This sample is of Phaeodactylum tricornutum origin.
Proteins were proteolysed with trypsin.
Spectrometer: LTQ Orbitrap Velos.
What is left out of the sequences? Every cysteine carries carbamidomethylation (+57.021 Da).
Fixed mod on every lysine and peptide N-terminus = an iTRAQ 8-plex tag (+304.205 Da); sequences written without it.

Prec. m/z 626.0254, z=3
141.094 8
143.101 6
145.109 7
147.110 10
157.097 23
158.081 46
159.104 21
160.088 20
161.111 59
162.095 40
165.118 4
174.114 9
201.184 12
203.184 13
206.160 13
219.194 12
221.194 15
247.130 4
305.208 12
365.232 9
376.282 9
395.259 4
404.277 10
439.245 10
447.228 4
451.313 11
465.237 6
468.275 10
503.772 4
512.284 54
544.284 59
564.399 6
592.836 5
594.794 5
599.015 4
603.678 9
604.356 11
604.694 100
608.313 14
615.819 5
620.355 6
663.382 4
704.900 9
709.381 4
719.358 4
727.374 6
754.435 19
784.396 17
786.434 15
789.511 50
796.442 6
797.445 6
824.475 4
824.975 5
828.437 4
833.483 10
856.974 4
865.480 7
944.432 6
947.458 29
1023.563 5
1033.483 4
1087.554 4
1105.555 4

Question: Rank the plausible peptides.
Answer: {"VM[Oxidation]HRQDPQLK": "confident"}

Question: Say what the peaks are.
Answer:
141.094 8 ?
143.101 6 ?
145.109 7 ?
147.110 10 ?
157.097 23 ?
158.081 46 ?
159.104 21 ?
160.088 20 ?
161.111 59 ?
162.095 40 ?
165.118 4 ?
174.114 9 ?
201.184 12 ?
203.184 13 ?
206.160 13 ?
219.194 12 ?
221.194 15 ?
247.130 4 ?
305.208 12 ?
365.232 9 ?
376.282 9 a1
395.259 4 y4(2+)
404.277 10 b1
439.245 10 ?
447.228 4 ?
451.313 11 y1
465.237 6 ?
468.275 10 ?
503.772 4 ?
512.284 54 ?
544.284 59 b6(2+)
564.399 6 y2
592.836 5 ?
594.794 5 ?
599.015 4 ?
603.678 9 ?
604.356 11 ?
604.694 100 parent-64(3+)
608.313 14 ?
615.819 5 ?
620.355 6 parent-17(3+)
663.382 4 y8(2+)
704.900 9 ?
709.381 4 ?
719.358 4 ?
727.374 6 ?
754.435 19 ?
784.396 17 ?
786.434 15 ?
789.511 50 y4
796.442 6 ?
797.445 6 ?
824.475 4 ?
824.975 5 ?
828.437 4 ?
833.483 10 ?
856.974 4 ?
865.480 7 ?
944.432 6 ?
947.458 29 ?
1023.563 5 b6-64
1033.483 4 ?
1087.554 4 b6
1105.555 4 ?